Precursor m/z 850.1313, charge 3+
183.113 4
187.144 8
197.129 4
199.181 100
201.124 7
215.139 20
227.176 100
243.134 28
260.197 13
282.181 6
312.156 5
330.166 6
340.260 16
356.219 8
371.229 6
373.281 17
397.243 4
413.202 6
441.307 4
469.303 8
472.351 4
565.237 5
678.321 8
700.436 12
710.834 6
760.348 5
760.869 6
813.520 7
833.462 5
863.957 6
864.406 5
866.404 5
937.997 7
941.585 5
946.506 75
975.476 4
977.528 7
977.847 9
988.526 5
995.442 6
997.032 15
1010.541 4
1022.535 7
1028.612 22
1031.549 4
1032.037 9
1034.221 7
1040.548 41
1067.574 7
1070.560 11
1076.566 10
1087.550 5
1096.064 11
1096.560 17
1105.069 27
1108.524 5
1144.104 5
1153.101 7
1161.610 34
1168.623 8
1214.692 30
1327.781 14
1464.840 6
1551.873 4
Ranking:
* LLLESTPENSHLWSQINNVLLK - confident
Modified residues: none | Chemical formula: C115H186N30O35 | Explained intensity: 81% | Bonds covered: 17 of 21 | Observed mass: 2547.372 Da | Order taken from the database: P7-E8, L21-K22
Explained peaks:
183.113 4 none
187.144 8 y3^2+
197.129 4 none
199.181 100 a2
201.124 7 none
215.139 20 LE-CO internal
227.176 100 b2
243.134 28 LE internal
260.197 13 y2
282.181 6 none
312.156 5 LES-H2O internal
330.166 6 LES internal
340.260 16 b3
356.219 8 LLE internal
371.229 6 none
373.281 17 y3
397.243 4 none
413.202 6 none
441.307 4 a4
469.303 8 b4
472.351 4 y4
565.237 5 PENSH internal
678.321 8 PENSHL internal
700.436 12 y6
710.834 6 none
760.348 5 none
760.869 6 none
813.520 7 y7
833.462 5 y14^2+
863.957 6 none
864.406 5 none
866.404 5 none
937.997 7 y16-NH3^2+
941.585 5 y8
946.506 75 y16^2+
975.476 4 none
977.528 7 none
977.847 9 none
988.526 5 y17-NH3^2+
995.442 6 none
997.032 15 y17^2+
1010.541 4 none
1022.535 7 none
1028.612 22 y9
1031.549 4 y18-H2O^2+
1032.037 9 y18-NH3^2+
1034.221 7 none
1040.548 41 y18^2+
1067.574 7 none
1070.560 11 none
1076.566 10 none
1087.550 5 none
1096.064 11 y19-H2O^2+
1096.560 17 y19-NH3^2+
1105.069 27 y19^2+
1108.524 5 none
1144.104 5 none
1153.101 7 y20-NH3^2+
1161.610 34 y20^2+
1168.623 8 none
1214.692 30 y10
1327.781 14 y11
1464.840 6 y12
1551.873 4 y13

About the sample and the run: Sample from Photorhabdus laumondii. Proteolysis was carried out with trypsin. Instrument: Q Exactive.